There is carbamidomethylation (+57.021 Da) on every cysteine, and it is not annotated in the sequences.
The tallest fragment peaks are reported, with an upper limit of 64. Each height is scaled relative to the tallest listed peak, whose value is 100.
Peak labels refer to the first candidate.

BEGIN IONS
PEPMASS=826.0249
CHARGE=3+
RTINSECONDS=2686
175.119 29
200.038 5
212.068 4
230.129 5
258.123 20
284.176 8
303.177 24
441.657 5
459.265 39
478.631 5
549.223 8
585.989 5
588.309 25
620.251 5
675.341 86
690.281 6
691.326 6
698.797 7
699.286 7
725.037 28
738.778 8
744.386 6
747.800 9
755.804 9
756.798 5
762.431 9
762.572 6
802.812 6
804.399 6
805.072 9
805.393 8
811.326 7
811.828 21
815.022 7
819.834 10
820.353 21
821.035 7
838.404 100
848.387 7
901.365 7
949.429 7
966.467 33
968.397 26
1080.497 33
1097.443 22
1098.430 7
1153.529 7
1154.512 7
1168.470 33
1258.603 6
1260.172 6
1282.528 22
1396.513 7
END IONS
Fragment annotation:
175.119: y1
230.129: a2
258.123: b2
303.177: y2
459.265: y4
549.223: b8^2
588.309: y5
675.341: y6
755.804: b12^2
811.326: b13-17^2
819.834: b13^2
820.353: p-17^3
838.404: y7
901.365: b14^2
949.429: y8-17
966.467: y8
968.397: b7
1080.497: y9
1097.443: b8
1168.470: b9
1282.528: b10
Likeliest peptide: AWM[+15.9949]DRYEEANNNQYSEGVQR
How sure: 0.99
Molecular formula: C103H150N32O38S
Calculated mass: 2475.0509 Da
Share of listed intensity explained: 70%
Backbone bonds with an ion: 13 of 19
Protein match: Inactive histone-lysine N-methyltransferase 2E (KMT2E, Q8IZD2)

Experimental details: The sample was obtained from Homo sapiens. Sample details: strain: U2OS; extract: His10-SUMO-2 conjugate purification (denaturing). Cleavage enzyme: trypsin. Fragmentation mode: HCD.